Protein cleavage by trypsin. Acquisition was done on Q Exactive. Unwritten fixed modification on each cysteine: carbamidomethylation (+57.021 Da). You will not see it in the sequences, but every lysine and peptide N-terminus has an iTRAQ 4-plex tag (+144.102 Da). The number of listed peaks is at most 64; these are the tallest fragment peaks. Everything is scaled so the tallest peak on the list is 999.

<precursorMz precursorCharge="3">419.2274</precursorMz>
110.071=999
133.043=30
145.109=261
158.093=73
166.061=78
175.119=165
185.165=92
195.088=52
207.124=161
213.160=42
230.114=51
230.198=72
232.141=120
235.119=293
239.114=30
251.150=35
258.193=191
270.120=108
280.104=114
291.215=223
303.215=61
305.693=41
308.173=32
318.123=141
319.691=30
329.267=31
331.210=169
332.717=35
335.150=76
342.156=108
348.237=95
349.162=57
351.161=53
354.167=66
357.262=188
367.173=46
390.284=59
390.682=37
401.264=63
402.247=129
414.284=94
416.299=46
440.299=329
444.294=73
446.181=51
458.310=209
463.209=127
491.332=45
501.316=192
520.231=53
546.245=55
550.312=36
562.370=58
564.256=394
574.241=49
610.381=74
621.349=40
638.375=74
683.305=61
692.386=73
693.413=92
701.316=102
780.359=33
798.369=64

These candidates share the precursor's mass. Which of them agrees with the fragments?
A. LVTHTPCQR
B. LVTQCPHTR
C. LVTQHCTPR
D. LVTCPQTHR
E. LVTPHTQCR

Answer E: LVTPHTQCR. Counting the matched b and y ions gives 6 for A, 5 for B, 5 for C, 5 for D and 10 for E.

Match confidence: 0.99
Identified fragments:
- y1, 175.119
- y2, 335.150
- y3, 463.209
- y4, 564.256
- y5, 701.316
- y5^2, 351.161
- y6, 798.369
- b1, 258.193
- b2, 357.262
- b3, 458.310
- y1-NH3, 158.093
- y2-NH3, 318.123
- y3-NH3, 446.181
- y4-H2O, 546.245
- y5-H2O, 683.305
- y5-H2O^2, 342.156
- y6-H2O, 780.359
- y6-H2O^2, 390.682
- b3-H2O, 440.299
- a1, 230.198
- a2, 329.267
- int PH-CO, 207.124
- int TQ, 230.114
- int PH, 235.119
- int HT, 239.114
- int HTQ-H2O, 349.162
- int HTQ, 367.173
- imm(H), 110.071
- imm(C(cam)), 133.043
- intact tag, 145.109